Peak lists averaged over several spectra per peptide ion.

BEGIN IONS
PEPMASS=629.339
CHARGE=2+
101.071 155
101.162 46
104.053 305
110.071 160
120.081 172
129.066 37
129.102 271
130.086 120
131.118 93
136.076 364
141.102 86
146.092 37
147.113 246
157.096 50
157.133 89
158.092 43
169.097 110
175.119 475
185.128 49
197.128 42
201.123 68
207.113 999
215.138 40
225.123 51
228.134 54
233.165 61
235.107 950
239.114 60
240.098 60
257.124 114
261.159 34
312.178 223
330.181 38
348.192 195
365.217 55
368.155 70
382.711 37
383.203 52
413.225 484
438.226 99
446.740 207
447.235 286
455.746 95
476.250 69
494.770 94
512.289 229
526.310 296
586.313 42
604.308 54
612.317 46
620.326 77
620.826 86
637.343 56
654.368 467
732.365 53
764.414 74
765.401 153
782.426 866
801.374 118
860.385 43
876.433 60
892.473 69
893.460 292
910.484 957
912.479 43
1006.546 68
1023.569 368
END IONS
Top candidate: SFIQQQITHR (99%)
Chemical formula: C55H88N18O16
Calculated mass: 1256.6626 Da
From protein: Putative anti-FlhC(2)FlhD(4) factor YdiV (ydiV, P76204)
Organism: Escherichia coli
Stretches of unproven order: S1-F2
Matched peaks: imm Q = 101.071; imm H = 110.071; imm F = 120.081; y1-NH3 = 158.092; y1 = 175.119; int. IT-H2O = 197.128; a2 = 207.113; int. IT = 215.138; int. FI-CO = 233.165; b2 = 235.107; int. TH = 239.114; int. QQ = 257.124; int. FI = 261.159; y2 = 312.178; b3-H2O = 330.181; b3 = 348.192; y6-H2O++ = 382.711; y6-NH3++ = 383.203; y3 = 413.225; y7-H2O++ = 446.740; y7-NH3++ = 447.235; y7++ = 455.746; b4 = 476.250; y8++ = 512.289; y4 = 526.310; b5 = 604.308; parent-NH3++ = 620.826; y5-NH3 = 637.343; y5 = 654.368; b6 = 732.365; y6-H2O = 764.414; y6-NH3 = 765.401; y6 = 782.426; y7-H2O = 892.473; y7-NH3 = 893.460; y7 = 910.484; y8-NH3 = 1006.546; y8 = 1023.569

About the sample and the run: Sample organism: Escherichia coli. Dissociation method: HCD.